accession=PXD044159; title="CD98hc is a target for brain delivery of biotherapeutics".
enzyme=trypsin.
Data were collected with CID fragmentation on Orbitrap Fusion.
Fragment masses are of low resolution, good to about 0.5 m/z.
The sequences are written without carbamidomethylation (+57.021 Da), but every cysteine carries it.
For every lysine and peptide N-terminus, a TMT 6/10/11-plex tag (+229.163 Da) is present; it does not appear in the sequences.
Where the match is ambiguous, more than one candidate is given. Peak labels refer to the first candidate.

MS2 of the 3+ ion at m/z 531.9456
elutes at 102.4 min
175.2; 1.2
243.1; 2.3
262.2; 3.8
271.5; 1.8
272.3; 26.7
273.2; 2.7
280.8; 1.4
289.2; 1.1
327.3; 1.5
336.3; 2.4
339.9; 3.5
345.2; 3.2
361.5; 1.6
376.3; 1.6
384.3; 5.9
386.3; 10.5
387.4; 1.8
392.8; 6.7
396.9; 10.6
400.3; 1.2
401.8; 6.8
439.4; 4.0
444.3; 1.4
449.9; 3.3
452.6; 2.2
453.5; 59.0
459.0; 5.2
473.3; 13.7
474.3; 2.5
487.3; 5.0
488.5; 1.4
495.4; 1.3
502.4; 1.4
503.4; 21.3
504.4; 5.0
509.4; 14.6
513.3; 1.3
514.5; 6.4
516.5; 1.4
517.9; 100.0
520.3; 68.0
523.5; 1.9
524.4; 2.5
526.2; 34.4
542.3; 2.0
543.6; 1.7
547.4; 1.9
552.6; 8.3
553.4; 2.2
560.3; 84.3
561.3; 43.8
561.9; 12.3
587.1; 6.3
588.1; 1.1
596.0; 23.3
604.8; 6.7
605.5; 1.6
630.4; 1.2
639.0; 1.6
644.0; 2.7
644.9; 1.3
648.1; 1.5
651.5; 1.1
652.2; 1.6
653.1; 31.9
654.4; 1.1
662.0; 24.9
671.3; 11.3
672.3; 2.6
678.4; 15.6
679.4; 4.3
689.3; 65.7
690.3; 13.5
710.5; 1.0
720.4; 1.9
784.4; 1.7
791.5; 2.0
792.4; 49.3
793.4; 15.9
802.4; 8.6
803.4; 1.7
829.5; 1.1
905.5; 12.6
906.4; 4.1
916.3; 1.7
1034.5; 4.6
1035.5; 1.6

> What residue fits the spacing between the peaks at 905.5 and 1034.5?
The distance between the peaks is 129.0, which fits the residue mass of glutamate (E), 129.0.

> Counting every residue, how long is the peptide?
A total of 12 residues.

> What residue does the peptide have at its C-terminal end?
Residue: arginine (R).

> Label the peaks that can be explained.
ion	m/z
y2	272.3
y3	386.3
y4	473.3
y5	560.3
y6	689.3
y6++	345.2
y7	802.4
y7++	401.8
y8++	459.0
b2	384.3
b4	678.4
b5	792.4
b5++	396.9
b6	905.5
b6++	453.5
b7	1034.5
b7++	517.9
b9++	604.8
b10++	662.0
y6-H2O	671.3
y6-H2O++	336.3
y7-H2O++	392.8
b8-H2O++	552.6
b9-H2O++	596.0
b10-H2O++	653.1
a3	503.4
parent-H2O+++	526.2
y3 iso1	387.4
y4 iso1	474.3
b4 iso1	679.4
y6 iso1	690.3
b5 iso1	793.4
y7 iso1	803.4
b6 iso1	906.4
b7 iso1	1035.5

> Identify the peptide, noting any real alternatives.
PGFFNLESSNPR
Estimated probability: 0.99
Other possibilities: -

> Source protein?
Laminin subunit gamma-1 (LAMC1, P11047), residues 479 to 490.

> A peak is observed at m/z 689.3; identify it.
That peak, m/z 689.3, is y6: the last 6 residues (ESSNPR), charge 1+.

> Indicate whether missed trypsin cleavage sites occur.
It has none.